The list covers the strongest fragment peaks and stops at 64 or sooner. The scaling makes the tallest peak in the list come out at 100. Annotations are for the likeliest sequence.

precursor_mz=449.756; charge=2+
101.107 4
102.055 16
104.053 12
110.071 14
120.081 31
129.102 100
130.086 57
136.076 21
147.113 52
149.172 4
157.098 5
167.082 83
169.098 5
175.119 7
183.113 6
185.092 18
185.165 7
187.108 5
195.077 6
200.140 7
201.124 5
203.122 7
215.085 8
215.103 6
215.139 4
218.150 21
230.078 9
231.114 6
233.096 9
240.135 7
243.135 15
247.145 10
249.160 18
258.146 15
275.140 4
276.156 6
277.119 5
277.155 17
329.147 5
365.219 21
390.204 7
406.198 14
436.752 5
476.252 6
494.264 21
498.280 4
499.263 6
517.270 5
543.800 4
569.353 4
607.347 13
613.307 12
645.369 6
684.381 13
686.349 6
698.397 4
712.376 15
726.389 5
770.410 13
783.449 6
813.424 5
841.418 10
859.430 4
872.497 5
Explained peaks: 101.107 a1 | 102.055 immonium E | 120.081 immonium F | 129.102 y1-H2O | 130.086 y1-NH3 | 136.076 immonium Y | 147.113 y1 | 200.140 y2-H2O | 201.124 y2-NH3 | 218.150 y2 | 275.140 b2-NH3 | 365.219 y3 | 390.204 internal LEF | 406.198 internal YLE | 476.252 y4-H2O | 494.264 y4 | 517.270 b4-NH3 | 607.347 y5 | 770.410 y6
First choice: KYLEFAK, probability 99%
Modified residues: none
Monoisotopic mass: 897.4960 Da
Share of listed intensity explained: 49%
Backbone bonds with an ion: 6 of 6
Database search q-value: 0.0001
Protein match: Tetratricopeptide repeat protein (HMPREF0397_0107, D5RA72)
Organism: Fusobacterium nucleatum
Neutral mass: 897.497 Da

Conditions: The sample comes from Fusobacterium nucleatum subsp. nucleatum ATCC 23726. Sample conditions: strain: ATCC 23726; material: cells; genome: NZ_CP028109.1. Proteins were proteolysed with trypsin. Recorded with HCD fragmentation (instrument: Orbitrap Fusion).